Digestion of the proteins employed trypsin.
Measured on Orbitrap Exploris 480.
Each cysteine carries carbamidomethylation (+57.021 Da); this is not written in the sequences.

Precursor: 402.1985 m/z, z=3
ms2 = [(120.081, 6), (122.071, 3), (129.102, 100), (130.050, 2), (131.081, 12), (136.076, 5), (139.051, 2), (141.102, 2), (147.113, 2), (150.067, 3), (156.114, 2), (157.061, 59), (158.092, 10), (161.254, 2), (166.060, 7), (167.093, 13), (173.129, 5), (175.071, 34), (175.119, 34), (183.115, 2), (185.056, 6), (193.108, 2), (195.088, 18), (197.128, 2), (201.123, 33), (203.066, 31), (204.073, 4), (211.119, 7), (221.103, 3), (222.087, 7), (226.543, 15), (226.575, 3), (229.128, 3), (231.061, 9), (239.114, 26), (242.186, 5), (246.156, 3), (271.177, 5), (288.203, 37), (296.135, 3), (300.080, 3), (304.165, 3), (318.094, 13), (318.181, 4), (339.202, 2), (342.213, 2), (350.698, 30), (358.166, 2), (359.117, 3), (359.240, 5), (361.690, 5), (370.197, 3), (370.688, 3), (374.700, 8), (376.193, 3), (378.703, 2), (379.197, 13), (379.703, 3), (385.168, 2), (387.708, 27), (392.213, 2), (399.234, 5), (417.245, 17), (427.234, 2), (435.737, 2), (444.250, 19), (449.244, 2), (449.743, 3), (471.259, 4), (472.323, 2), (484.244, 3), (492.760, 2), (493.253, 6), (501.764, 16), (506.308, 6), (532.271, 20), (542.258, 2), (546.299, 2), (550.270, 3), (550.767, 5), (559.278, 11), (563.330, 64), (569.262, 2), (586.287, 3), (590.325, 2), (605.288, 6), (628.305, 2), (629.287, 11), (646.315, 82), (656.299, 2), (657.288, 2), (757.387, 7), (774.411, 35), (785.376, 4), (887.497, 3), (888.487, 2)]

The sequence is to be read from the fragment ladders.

In neutral form, the 3+ precursor at m/z 402.1985 has a mass of 1203.574 Da.

y ions, from the C-terminus, starting at water plus a proton (19.018):
y1 175.119: +156.101 = R
y2 288.203: +113.084 = L/I
y3 417.245: +129.042 = E
y4 532.271: +115.026 = D
y5 646.315: +114.044 = N
y6 774.411: +128.096 = K
y7 887.497: +113.086 = L/I
MH+ minus the last y ion: 317.08 = an open gap

b ions read from the N-terminal end; the starting point is a proton (1.007):
b2 203.066: +202.059 = a gap consistent with A + M, or D + S
b3 318.094: +115.028 = D

Combined: <gap 202.059>DLKNDELR. These steps give only the mass of each gap. Read L as L or I.

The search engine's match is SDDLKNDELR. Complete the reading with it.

SD accounts for the 202.059 gap (calc. 202.059).
The peptide's calculated mass is 1203.573 Da.

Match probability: 99%
What each peak is:
m/z 158.092: y1-NH3+
m/z 175.071: a2+
m/z 175.119: y1+
m/z 185.056: b2-H2O+
m/z 203.066: b2+
m/z 231.061: int. DD
m/z 242.186: int. LK
m/z 271.177: y2-NH3+
m/z 288.203: y2+
m/z 300.080: b3-H2O+
m/z 318.094: b3+
m/z 359.117: int. NDE
m/z 378.703: y6-H2O++
m/z 379.197: y6-NH3++
m/z 387.708: y6++
m/z 399.234: y3-H2O+
m/z 417.245: y3+
m/z 435.737: y7-NH3++
m/z 444.250: y7++
m/z 471.259: int. DLKN
m/z 492.760: y8-H2O++
m/z 493.253: y8-NH3++
m/z 501.764: y8++
m/z 532.271: y4+
m/z 550.270: y9-H2O++
m/z 550.767: y9-NH3++
m/z 628.305: y5-H2O+
m/z 629.287: y5-NH3+
m/z 646.315: y5+
m/z 757.387: y6-NH3+
m/z 774.411: y6+
m/z 887.497: y7+